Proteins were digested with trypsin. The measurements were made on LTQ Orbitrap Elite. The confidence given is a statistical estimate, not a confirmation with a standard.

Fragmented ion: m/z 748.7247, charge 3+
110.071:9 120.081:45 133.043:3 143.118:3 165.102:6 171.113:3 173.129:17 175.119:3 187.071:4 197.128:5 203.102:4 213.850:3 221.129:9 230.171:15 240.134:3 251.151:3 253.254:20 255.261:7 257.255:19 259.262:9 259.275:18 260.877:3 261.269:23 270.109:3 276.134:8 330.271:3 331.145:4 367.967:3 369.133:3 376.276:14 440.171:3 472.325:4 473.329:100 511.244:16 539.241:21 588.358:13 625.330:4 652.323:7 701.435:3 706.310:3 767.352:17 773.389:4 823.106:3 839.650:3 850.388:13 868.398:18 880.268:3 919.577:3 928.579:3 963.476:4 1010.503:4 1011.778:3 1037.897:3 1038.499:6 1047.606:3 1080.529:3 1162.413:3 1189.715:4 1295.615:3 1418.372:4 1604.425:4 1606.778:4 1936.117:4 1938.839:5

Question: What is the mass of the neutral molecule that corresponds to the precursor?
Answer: 2243.152 Da, which is the difference m/z − 1.00728 multiplied by 3.

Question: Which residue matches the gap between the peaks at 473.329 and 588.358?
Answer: Gap 115.029: aspartate (D), residue mass 115.027.

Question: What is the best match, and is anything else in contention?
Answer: VAC[Carbamidomethyl]AHLDTIGETFQLDPK[TMT6plex]
Estimated confidence: confident

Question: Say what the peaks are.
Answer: 376.276 y1; 473.329 y2; 588.358 y3; 701.435 y4; 171.113 b2; 331.145 b3; 539.241 b5; 652.323 b6; 767.352 b7; 868.398 b8; 1038.499 b10; 850.388 b8-H2O; 963.476 b9-H2O; 143.118 a2; 511.244 a5; 1010.503 a10; 187.071 internal GE; 251.151 internal HL; 276.134 internal FQ; 369.133 internal C[Carbamidomethyl]AH; 440.171 internal AC[Carbamidomethyl]AH; 110.071 immonium H; 120.081 immonium F; 133.043 immonium C(cam); 230.171 cleaved tag

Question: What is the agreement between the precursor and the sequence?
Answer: Calculated m/z 748.7226 implies an error of +2.8 ppm.

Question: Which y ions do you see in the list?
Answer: y1, y2, y3 and y4.

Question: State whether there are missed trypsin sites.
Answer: There are none.